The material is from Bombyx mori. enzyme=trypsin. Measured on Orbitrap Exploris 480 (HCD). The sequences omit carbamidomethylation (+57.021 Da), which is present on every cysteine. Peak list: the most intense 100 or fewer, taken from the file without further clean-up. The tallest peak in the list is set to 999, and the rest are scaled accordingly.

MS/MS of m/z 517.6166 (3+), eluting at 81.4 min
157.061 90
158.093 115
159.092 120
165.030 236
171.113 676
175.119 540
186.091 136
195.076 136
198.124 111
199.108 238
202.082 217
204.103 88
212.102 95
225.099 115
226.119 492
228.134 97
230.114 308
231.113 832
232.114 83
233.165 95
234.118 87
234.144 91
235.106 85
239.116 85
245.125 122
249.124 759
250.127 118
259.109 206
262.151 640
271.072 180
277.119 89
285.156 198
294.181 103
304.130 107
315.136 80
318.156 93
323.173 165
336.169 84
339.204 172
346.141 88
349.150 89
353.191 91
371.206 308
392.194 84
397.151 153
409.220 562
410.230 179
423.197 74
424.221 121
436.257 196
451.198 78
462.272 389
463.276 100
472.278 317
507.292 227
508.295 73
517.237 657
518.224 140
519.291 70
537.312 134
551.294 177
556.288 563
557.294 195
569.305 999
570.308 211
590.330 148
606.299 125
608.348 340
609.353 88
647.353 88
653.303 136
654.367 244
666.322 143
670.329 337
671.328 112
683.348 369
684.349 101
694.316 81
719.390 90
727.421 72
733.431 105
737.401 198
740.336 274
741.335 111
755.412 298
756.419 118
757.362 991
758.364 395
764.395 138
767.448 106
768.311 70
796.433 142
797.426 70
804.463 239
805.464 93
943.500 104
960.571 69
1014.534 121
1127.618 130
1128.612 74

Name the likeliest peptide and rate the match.
TPPQLAFLNPTHSK (0.99)

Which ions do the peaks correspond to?
- 234.144: y2+
- 371.206: y3+
- 569.305: y5+
- 285.156: y5++
- 683.348: y6+
- 796.433: y7+
- 943.500: y8+
- 1014.534: y9+
- 1127.618: y10+
- 199.108: b2+
- 424.221: b4+
- 537.312: b5+
- 608.348: b6+
- 755.412: b7+
- 353.191: y3-H2O+
- 551.294: y5-H2O+
- 666.322: y6-NH3+
- 519.291: b5-H2O+
- 590.330: b6-H2O+
- 737.401: b7-H2O+
- 171.113: a2+
- 318.156: int. PTH-H2O
- 323.173: int. PPQ
- 336.169: int. PTH
- 339.204: int. PQL
- 423.197: int. PTHS
- 436.257: int. PPQL
- 507.292: int. PPQLA
- 654.367: int. PPQLAF
- 508.295: int. PPQLA 13C
- 570.308: y5+ 13C
- 609.353: b6+ 13C
- 684.349: y6+ 13C
- 756.419: b7+ 13C
- 1128.612: y10+ 13C
Another precursor seems to contribute: EFSNFFSR, charge 2, m/z 517.24; its peaks: y1+ 175.119, y2+ 262.151, b2+ 277.119, y3+ 409.220, y4+ 556.288, y5+ 670.329, y6+ 757.362